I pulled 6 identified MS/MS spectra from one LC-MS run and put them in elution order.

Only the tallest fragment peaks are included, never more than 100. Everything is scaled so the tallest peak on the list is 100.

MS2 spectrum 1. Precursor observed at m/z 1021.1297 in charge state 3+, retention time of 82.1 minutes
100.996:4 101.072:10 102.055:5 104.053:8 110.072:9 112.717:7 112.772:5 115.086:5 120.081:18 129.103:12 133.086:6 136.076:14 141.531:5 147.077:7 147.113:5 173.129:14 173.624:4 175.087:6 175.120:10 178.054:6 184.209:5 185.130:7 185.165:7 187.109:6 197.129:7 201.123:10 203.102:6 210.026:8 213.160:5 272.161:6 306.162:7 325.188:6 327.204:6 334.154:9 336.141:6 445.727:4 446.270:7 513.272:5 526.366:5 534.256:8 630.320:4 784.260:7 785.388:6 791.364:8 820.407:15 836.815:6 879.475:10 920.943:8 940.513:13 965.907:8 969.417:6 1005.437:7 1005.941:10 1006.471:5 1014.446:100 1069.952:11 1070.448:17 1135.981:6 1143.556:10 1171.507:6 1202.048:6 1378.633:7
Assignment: FWDSALALEPPEDDDDTHSVTASDISAR selected as M+1 - 90%
Peak identities: imm. E 102.06; imm. H 110.07; imm. F 120.08; int VT-CO 173.13; y1 175.12; int VT 201.12; int SAL 272.16; a2 306.16; b2 334.15; y4 446.27; y6-H2O 630.32; b7 791.36; y8 820.41; y18²⁺ 965.91; y19-H2O²⁺ 1005.44; y19-NH3²⁺ 1005.94; y19²⁺ 1014.45; y20-H2O²⁺ 1069.95; y20-NH3²⁺ 1070.45; y11 1143.56; b21²⁺ 1171.51

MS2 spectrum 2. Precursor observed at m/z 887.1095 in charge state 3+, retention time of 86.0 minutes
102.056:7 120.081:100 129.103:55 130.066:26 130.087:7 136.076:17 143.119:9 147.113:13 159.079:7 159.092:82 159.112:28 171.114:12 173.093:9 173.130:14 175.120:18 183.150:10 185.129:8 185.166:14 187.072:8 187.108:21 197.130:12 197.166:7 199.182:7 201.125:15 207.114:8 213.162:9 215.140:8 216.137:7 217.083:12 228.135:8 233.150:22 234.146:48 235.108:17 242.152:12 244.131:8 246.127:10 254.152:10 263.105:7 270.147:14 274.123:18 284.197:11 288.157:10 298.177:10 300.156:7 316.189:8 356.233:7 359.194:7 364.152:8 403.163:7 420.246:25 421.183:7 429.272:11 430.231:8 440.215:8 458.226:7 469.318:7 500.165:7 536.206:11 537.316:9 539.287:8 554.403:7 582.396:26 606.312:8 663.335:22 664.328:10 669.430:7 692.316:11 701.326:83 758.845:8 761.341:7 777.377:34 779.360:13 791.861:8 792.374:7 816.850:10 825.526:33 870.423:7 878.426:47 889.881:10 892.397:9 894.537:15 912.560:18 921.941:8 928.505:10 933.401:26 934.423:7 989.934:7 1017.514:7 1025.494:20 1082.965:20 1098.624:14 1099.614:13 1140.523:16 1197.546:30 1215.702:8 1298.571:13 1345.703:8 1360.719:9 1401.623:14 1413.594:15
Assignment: KVQLISGVSWFDTGDFTNGGESVSK selected as M+1 - 99%
Peak identities: imm. E 102.06; imm. F 120.08; y1-H2O 129.10; y1-NH3 130.09; y1 147.11; int TG 159.08; imm. W 159.09; int VS-CO 159.11; int IS-CO 173.13; int GE 187.07; int VS 187.11; int IS 201.13; y2-H2O 216.14; int DT 217.08; int VQ 228.14; y2 234.15; int FD-CO 235.11; int QL 242.15; int SGV 244.13; int FD 263.11; y3-NH3 316.19; b3 356.23; int FDT 364.15; y4 420.25; b4 469.32; a5 554.40; b5 582.40; y6 606.31; y7 663.34; b6 669.43; y8 777.38; b8 825.53; y9 878.43; b9-H2O 894.54; b9 912.56; y10 1025.49; b10 1098.62; y11 1140.52; y12 1197.55; y13 1298.57; b12 1360.72; y14 1413.59

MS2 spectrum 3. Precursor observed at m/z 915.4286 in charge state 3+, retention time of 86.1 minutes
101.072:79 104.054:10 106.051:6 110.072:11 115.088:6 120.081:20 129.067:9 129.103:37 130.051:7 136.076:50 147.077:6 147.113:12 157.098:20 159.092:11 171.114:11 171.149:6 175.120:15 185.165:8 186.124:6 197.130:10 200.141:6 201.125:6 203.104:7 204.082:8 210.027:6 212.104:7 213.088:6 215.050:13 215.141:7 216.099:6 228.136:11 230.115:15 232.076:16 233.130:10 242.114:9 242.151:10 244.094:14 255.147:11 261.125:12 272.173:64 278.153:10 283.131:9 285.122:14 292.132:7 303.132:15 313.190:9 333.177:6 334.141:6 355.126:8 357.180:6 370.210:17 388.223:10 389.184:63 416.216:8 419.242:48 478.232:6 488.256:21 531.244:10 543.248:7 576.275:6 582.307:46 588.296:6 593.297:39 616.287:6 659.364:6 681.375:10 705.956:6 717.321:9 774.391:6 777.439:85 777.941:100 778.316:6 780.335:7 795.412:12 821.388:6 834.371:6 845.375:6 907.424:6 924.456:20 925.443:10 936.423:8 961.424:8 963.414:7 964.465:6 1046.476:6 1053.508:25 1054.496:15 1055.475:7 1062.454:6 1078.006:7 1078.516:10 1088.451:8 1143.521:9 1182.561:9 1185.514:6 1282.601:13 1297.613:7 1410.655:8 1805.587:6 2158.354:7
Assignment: SSQIDWQDQMLQTQEENVYFPR selected as M+2 - 90%
Peak identities: imm. Q 101.07; imm. M 104.05; imm. F 120.08; imm. Y 136.08; a2 147.08; imm. W 159.09; y1 175.12; y2-NH3 255.15; y2 272.17; b3-H2O 285.12; b3 303.13; int QID 357.18; a4 388.22; b4 416.22; y3 419.24; b5 531.24; y4 582.31; y5 681.38; b6 717.32; y6 795.41; b7 845.38; y7-NH3 907.42; y7 924.46; y8 1053.51; y10 1282.60; y11 1410.66

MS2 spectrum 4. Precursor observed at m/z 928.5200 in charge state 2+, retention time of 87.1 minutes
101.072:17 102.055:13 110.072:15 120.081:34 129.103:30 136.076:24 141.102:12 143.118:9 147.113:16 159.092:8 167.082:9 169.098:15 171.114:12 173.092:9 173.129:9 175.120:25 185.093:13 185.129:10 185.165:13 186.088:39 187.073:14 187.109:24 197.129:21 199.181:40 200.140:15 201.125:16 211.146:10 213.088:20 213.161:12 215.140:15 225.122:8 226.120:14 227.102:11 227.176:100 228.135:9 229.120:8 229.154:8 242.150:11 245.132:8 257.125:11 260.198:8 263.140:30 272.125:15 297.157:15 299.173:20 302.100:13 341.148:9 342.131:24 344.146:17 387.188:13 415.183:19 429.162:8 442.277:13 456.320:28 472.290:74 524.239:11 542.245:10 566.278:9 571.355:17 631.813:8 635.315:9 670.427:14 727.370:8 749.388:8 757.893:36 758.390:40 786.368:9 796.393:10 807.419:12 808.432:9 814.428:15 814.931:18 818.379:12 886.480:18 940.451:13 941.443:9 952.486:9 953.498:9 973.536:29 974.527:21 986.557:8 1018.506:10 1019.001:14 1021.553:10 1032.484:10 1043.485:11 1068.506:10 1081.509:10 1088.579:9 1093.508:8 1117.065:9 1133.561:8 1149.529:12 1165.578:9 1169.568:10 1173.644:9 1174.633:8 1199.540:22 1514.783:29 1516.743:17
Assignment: LLIPDESLSSEVVPSLR selected as M+2 - 99%
Peak identities: imm. E 102.06; y1 175.12; a2 199.18; b2 227.18; int PDE 342.13; int PDES 429.16; y4 472.29; int PDESL 542.25; y5 571.36; y6 670.43; y14-NH3²⁺ 749.39; y14²⁺ 757.89; y14²⁺ 13C 758.39; y15²⁺ 814.43; y15²⁺ 13C 814.93; y9 973.54; y11 1173.64; y14 1514.78

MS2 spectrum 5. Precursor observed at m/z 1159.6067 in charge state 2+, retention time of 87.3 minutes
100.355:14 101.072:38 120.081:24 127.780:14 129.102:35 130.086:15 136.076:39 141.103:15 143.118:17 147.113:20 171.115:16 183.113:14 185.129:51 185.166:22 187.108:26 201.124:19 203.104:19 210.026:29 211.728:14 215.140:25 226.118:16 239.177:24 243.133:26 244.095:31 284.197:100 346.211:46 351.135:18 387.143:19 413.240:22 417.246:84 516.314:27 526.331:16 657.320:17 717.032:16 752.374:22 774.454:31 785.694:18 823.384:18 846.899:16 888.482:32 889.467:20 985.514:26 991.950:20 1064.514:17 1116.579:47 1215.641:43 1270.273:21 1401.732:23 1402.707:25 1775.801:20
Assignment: IAVIENEFGEVDIDGSLVAAQK selected as M+1 - 98%
Peak identities: imm. Q 101.07; imm. F 120.08; y1-H2O 129.10; y1-NH3 130.09; y1 147.11; int SL-H2O 183.11; b2 185.13; int SL 201.12; int IE-CO 215.14; int IE 243.13; int EN 244.10; b3 284.20; y3 346.21; int AVIE 413.24; y4 417.25; y5 516.31; b5 526.33; b7-NH3 752.37; y9 888.48; y11 1116.58; y12 1215.64; y14 1401.73

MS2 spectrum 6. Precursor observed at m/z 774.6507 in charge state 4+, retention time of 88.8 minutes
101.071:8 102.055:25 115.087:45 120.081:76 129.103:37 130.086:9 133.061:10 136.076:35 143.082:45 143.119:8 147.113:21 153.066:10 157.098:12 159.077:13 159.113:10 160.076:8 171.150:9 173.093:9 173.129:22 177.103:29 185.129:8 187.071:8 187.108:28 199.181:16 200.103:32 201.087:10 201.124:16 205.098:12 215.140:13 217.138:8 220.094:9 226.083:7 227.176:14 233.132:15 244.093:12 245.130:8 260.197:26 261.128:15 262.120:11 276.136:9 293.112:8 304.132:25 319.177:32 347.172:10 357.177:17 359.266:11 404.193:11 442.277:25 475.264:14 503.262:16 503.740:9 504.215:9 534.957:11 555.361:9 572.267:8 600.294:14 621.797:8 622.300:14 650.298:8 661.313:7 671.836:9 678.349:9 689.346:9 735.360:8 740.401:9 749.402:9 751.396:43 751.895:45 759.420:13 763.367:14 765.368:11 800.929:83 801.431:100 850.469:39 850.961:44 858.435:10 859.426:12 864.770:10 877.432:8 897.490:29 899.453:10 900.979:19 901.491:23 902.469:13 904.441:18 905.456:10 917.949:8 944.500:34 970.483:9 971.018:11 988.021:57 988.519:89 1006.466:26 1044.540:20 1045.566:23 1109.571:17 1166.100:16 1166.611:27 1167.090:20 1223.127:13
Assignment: AAGFGVM[Oxidation]LNELSSTVVFERPHEEAFVLK selected as M+2 - 99%
Peak identities: imm. E 102.06; a2 115.09; imm. F 120.08; y1-H2O 129.10; y1-NH3 130.09; b2 143.08; y1 147.11; b3 200.10; y2 260.20; int GFG 262.12; int AGF 276.14; int GVM[Oxidation] 304.13; a4 319.18; b4 347.17; int LNE 357.18; y3 359.27; b5 404.19; a6 475.26; b6 503.26; int M[Oxidation]LNE 504.22; a7 622.30; b7 650.30; y12²⁺ 751.40; y12²⁺ 13C 751.90; y13²⁺ 800.93; y13²⁺ 13C 801.43; y14²⁺ 850.47; b9 877.43; y15²⁺ 900.98; y16²⁺ 944.50; y17²⁺ 988.02; y17²⁺ 13C 988.52; b10 1006.47; y20²⁺ 1166.10; y20²⁺ 13C 1166.61

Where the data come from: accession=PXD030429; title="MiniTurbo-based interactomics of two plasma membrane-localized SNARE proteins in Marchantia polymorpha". Organism: Marchantia polymorpha. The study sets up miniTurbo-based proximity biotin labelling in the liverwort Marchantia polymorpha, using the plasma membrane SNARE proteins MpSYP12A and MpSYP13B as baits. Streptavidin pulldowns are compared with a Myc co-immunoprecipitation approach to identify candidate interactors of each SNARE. Protease: trypsin. Acquired on Q Exactive with HCD.